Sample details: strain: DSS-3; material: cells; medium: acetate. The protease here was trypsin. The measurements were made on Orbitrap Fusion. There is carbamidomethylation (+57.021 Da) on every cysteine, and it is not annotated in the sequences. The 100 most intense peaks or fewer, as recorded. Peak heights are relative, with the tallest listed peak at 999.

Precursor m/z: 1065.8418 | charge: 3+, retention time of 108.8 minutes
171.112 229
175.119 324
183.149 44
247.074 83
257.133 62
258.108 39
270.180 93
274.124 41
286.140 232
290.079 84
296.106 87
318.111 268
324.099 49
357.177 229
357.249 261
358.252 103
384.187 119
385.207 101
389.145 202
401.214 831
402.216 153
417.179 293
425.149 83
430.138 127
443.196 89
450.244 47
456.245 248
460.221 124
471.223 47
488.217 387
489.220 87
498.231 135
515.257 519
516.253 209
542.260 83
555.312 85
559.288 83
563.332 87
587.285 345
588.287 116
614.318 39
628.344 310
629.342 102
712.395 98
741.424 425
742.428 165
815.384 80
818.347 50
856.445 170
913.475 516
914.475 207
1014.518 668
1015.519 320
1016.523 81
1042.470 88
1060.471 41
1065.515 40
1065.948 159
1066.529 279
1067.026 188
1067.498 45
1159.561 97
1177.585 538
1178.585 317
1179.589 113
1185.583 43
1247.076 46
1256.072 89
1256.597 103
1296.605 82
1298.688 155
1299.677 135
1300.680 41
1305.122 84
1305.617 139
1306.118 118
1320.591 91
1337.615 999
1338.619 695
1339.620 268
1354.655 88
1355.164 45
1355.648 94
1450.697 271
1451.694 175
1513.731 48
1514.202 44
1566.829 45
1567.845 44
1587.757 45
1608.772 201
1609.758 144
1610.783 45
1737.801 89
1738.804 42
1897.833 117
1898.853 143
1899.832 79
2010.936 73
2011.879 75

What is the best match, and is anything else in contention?
VAMDAVVEQNKICEGTICYTGDILNPER (very strong, 98%)

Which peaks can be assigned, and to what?
b2 171.112 | y1 175.119 | int. MD 247.074 | int. EQ 258.108 | int. AVV 270.180 | int. IC 274.124 | int. DAV 286.140 | int. CE 290.079 | int. CY-28 296.106 | int. AMD 318.111 | int. CY 324.099 | int. VEQ 357.177 | y3-17 384.187 | int. DAVV 385.207 | y3 401.214 | int. KIC 402.216 | b4 417.179 | int. CYT 425.149 | int. VVEQ 456.245 | a5 460.221 | b5 488.217 | b5+i 489.220 | y4-17 498.231 | y4 515.257 | a6 559.288 | b6 587.285 | b6+i 588.287 | y5 628.344 | y5+i 629.342 | y6 741.424 | y6+i 742.428 | b8 815.384 | y7 856.445 | y8 913.475 | y8+i 914.475 | y9 1014.518 | y9+i 1015.519 | y9+2i 1016.523 | y10-18 1159.561 | y10 1177.585 | y10+i 1178.585 | y10+2i 1179.589 | b11 1185.583 | y21-17(2+) 1247.076 | y22-17(2+) 1296.605 | b12 1298.688 | y22(2+) 1305.122 | y22(2+)+i 1305.617 | y22(2+)+2i 1306.118 | y11-17 1320.591 | y11 1337.615 | y11+i 1338.619 | y11+2i 1339.620 | y23(2+) 1354.655 | y23(2+)+i 1355.164 | y12 1450.697 | y12+i 1451.694 | b14 1587.757 | y14 1608.772 | y15 1737.801 | y15+i 1738.804 | y16 1897.833 | y17 2010.936
Looks chimeric with: AGLAHIPVIVGGIIPDEDSQK [z=2] - b5 450.244 | b6 563.332 | y7 818.347 | y15 1566.829